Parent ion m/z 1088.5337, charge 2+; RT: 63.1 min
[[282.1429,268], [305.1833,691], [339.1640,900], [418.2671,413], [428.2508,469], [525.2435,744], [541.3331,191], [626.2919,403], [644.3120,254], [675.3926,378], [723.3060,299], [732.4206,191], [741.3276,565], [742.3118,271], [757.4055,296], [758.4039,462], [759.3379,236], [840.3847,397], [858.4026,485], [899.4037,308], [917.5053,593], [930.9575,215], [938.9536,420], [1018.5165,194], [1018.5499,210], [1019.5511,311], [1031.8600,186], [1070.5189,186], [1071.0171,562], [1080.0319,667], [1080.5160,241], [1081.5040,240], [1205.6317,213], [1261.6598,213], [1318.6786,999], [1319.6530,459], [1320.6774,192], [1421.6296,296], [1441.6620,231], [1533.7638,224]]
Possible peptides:
  (+57.02)-EIGWTDVGGWTGQGGSILGTK (prob. 40%)
  E(+57.02)IGWTDVGGWTGQGGSILGTK (prob. 15%)
Precursor neutral mass: 2175.053 Da
Labelled peaks (best match):
[[282.1429,268] "b2-H2O", [305.1833,691] "y3", [339.1640,900] "b3-H2O", [418.2671,413] "y4", [428.2508,469] "?", [525.2435,744] "b4-H2O", [541.3331,191] "?", [626.2919,403] "b5-H2O", [644.3120,254] "b5", [675.3926,378] "y7", [723.3060,299] "?", [732.4206,191] "y8", [741.3276,565] "b6-H2O", [742.3118,271] "?", [757.4055,296] "?", [758.4039,462] "?", [759.3379,236] "b6", [840.3847,397] "b7-H2O", [858.4026,485] "b7", [899.4037,308] "?", [917.5053,593] "y10", [930.9575,215] "?", [938.9536,420] "y19 2+", [1018.5165,194] "?", [1018.5499,210] "y11", [1019.5511,311] "?", [1031.8600,186] "?", [1070.5189,186] "?", [1071.0171,562] "?", [1080.0319,667] "precursor-NH3 2+", [1080.5160,241] "?", [1081.5040,240] "?", [1205.6317,213] "?", [1261.6598,213] "y13", [1318.6786,999] "y14", [1319.6530,459] "?", [1320.6774,192] "?", [1421.6296,296] "?", [1441.6620,231] "?", [1533.7638,224] "?"]

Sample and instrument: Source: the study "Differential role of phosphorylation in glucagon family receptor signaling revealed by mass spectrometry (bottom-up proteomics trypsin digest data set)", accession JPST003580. This one is from Homo sapiens. Peptides were produced with trypsin as the protease.